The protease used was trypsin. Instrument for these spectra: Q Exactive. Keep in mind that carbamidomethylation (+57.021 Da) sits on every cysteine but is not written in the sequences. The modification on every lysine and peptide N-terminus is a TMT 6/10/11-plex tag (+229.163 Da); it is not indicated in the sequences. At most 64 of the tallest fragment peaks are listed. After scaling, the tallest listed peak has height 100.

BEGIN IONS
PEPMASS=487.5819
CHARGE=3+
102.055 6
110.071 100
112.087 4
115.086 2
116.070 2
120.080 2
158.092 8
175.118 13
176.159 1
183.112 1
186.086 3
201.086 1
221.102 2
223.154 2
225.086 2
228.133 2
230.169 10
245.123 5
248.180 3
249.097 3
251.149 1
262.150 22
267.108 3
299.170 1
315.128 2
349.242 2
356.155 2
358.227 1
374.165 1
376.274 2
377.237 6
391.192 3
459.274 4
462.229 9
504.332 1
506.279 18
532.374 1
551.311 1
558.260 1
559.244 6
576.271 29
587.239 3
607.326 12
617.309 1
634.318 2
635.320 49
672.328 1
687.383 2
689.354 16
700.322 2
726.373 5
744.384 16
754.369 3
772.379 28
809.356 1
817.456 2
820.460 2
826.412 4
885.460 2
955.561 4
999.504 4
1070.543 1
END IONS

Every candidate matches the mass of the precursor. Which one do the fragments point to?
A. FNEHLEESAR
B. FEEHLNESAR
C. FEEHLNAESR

C = FEEHLNAESR. The b and y ion matches total 4 for A, 11 for B and 14 for C.

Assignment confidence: near certain, 99%
Ion assignments:
- 102.055: imm(E)
- 110.071: imm(H)
- 112.087: imm(R-17)
- 120.080: imm(F)
- 158.092: y1-17
- 175.118: y1
- 186.086: int(NA)
- 201.086: int(AE)
- 223.154: int(HL-28)
- 228.133: int(LN)
- 230.169: intact tag
- 245.123: y2-17
- 249.097: int(EH-18)
- 251.149: int(HL)
- 262.150: y2
- 267.108: int(EH)
- 299.170: int(LNA)
- 315.128: int(NAE)
- 349.242: a1
- 374.165: y3-17
- 377.237: b1
- 391.192: y3
- 462.229: y4
- 506.279: b2
- 558.260: y5-18
- 559.244: y5-17
- 576.271: y5
- 607.326: a3
- 617.309: b3-18
- 635.320: b3
- 672.328: y6-17
- 689.354: y6
- 744.384: a4
- 754.369: b4-18
- 772.379: b4
- 826.412: y7
- 885.460: b5
- 999.504: b6
- 1070.543: b7